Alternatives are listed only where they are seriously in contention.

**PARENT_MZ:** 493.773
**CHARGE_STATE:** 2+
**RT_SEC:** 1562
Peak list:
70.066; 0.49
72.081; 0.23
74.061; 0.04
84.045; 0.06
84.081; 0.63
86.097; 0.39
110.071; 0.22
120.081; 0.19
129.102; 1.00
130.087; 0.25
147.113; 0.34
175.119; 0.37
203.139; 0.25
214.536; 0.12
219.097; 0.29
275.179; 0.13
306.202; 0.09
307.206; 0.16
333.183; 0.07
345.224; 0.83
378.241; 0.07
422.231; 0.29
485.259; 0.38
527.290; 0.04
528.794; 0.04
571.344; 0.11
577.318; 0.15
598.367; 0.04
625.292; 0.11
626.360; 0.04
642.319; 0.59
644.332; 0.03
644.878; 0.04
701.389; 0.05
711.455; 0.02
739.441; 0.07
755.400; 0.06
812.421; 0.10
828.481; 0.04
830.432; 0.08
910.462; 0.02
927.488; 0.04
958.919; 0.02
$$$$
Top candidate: REQLDLGR (confident, 99%)
Modifications: none | Elemental formula: C40H71N15O14 | Intensity explained: 36% | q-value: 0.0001 | Organism: Mus musculus | Precursor neutral mass: 985.531 Da
Explained peaks: {"84.045": "imm E-18", "86.097": "imm L/I", "175.119": "y(1)", "345.224": "y(3)", "485.259": "precursor-17^2", "527.290": "b(4)", "625.292": "b(5)-17", "642.319": "b(5)", "701.389": "y(6)", "755.400": "b(6)", "812.421": "b(7)", "830.432": "y(7)"}

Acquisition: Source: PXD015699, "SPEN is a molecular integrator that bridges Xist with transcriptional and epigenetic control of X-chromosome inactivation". The sample analysed here came from Mus musculus. Sample details: material: nuclear extract; extract: GFP-trap immunoprecipitate. Protein cleavage by trypsin. Mass spectrometer: Q Exactive HF-X. Fragmentation method: HCD.